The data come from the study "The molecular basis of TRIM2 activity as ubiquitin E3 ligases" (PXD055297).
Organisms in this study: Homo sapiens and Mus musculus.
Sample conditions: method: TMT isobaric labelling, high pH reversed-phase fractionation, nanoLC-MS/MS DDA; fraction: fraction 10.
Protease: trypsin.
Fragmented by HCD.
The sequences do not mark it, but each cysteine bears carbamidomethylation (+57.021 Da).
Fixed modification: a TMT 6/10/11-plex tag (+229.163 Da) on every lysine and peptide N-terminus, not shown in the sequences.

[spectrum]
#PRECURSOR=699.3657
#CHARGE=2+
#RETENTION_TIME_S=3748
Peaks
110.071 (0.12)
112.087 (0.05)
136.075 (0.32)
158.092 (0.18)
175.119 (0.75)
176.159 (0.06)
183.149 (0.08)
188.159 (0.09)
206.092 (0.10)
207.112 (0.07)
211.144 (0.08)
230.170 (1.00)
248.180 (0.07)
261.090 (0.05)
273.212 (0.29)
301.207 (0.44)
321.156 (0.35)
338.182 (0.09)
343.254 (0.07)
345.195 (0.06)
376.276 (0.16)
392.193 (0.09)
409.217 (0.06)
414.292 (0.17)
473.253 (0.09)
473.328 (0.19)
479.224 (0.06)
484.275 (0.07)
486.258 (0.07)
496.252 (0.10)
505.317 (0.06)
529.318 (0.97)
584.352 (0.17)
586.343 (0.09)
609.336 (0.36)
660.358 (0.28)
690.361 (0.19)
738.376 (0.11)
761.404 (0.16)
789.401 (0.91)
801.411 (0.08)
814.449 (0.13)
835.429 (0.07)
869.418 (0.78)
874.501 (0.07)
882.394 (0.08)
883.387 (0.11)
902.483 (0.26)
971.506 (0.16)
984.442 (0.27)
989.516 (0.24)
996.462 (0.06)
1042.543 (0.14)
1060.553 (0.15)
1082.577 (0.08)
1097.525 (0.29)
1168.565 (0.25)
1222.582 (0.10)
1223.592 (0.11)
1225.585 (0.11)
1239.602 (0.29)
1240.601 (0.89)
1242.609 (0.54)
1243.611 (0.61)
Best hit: ALDMEISAYR
Conf.: 0.99
Mods: only the fixed ones
Calculated mass: 1396.7223 Da
Error: -3.9 ppm
Intensity explained: 64%
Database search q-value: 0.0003
Precursor neutral mass: 1396.717 Da
Specificity: one end was not made by the enzyme
Order not shown by the fragments: none
Explained peaks:
immonium R-NH3: 112.087
immonium Y: 136.075
y1-NH3: 158.092
y1: 175.119
intact tag: 230.170
internal ME: 261.090
a1: 273.212
b1: 301.207
y2-NH3: 321.156
y2: 338.182
y3-NH3: 392.193
y3: 409.217
b2: 414.292
y4-NH3: 479.224
y4: 496.252
b3: 529.318
y5: 609.336
b4: 660.358
precursor-H2O(2+): 690.361
y6: 738.376
a5: 761.404
b5: 789.401
y7: 869.418
b6: 902.483
b7-H2O: 971.506
y8: 984.442
b7: 989.516
b8-H2O: 1042.543
b8: 1060.553
y9: 1097.525